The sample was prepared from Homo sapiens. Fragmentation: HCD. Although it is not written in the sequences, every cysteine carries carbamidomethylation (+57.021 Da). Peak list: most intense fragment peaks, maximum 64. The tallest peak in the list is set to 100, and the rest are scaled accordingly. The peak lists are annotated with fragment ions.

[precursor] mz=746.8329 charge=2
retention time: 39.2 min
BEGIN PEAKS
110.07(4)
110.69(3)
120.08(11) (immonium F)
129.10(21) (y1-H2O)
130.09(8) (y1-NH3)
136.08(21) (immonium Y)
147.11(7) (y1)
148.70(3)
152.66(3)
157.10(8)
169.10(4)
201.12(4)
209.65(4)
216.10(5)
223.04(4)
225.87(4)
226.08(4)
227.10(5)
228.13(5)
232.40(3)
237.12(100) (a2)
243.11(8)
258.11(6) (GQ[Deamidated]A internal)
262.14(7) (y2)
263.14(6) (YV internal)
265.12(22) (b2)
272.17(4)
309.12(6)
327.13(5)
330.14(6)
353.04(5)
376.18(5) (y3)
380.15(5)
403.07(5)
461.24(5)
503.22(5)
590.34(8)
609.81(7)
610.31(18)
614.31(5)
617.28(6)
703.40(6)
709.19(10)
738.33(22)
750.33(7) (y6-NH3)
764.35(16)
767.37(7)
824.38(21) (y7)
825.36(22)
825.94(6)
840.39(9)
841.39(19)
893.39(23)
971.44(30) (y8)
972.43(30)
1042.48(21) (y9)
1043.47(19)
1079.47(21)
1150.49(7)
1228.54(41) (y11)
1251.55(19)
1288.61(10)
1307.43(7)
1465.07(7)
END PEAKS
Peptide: TYGQ[Deamidated]AFGEYVNDK
Probability correct: 95%
Formula: C67H93N15O24; Theoretical neutral mass: 1491.6518 Da; Mass error: -0.4 ppm; Explained intensity: 44%; Bonds covered: 7 of 12; Protein: 4-galactosyl-N-acetylglucosaminide 3-alpha-L-fucosyltransferase 9 (FUT9, Q9Y231); Residues: 217-229; Organism: Homo sapiens; Precursor neutral mass: 1491.651 Da